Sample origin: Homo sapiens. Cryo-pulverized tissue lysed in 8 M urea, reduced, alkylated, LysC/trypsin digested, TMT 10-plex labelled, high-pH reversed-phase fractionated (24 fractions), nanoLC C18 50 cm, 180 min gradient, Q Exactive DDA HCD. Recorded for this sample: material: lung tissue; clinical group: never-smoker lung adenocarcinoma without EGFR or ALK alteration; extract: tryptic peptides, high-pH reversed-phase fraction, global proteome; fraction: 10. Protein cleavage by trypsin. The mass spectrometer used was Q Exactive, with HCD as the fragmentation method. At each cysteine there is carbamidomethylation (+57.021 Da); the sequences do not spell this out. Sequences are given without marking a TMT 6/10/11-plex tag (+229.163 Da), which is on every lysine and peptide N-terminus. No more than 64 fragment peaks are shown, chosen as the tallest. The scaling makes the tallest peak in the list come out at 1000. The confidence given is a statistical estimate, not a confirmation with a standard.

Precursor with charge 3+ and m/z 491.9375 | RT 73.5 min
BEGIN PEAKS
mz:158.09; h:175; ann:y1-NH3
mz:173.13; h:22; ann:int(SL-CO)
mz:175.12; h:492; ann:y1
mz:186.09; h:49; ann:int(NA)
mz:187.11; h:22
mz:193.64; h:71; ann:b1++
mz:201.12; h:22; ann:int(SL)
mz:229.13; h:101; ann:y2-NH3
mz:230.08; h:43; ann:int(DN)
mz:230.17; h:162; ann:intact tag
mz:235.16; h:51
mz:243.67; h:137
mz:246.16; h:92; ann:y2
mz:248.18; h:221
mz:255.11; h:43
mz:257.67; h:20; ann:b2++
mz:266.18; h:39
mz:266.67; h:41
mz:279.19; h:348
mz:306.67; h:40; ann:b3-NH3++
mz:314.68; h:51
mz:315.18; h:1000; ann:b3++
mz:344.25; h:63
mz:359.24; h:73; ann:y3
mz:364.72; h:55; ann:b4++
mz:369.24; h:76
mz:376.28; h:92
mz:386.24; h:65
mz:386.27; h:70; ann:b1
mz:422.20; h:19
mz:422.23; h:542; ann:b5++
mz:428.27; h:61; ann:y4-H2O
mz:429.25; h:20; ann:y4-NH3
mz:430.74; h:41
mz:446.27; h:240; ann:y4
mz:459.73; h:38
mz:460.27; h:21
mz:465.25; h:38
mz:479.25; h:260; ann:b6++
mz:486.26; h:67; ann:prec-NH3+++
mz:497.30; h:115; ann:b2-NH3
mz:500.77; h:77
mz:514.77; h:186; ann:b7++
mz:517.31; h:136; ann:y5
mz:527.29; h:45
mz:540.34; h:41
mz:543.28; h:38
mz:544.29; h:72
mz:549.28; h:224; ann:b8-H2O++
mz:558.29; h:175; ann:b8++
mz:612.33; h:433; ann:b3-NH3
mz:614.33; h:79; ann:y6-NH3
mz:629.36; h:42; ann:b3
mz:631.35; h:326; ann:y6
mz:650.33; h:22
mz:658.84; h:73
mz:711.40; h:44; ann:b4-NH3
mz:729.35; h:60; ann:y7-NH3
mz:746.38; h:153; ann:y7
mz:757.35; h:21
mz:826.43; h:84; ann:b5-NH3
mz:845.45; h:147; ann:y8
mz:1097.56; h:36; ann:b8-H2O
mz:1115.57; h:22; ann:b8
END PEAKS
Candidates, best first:
* RQDVDNASLAR - 99%
Mods: only the fixed ones | Chemical formula: C57[13C]4H105N20[15N]O21 | Monoisotopic mass: 1472.7898 Da | Precursor mass error: +0.6 ppm | Explained intensity: 77% | Bonds covered: 10 of 10 | From protein: Vimentin (VIM, P08670) | Location: 207-217 | Neutral mass: 1472.791 Da | Cleavage: one end was not made by the enzyme | Order not shown by the fragments: none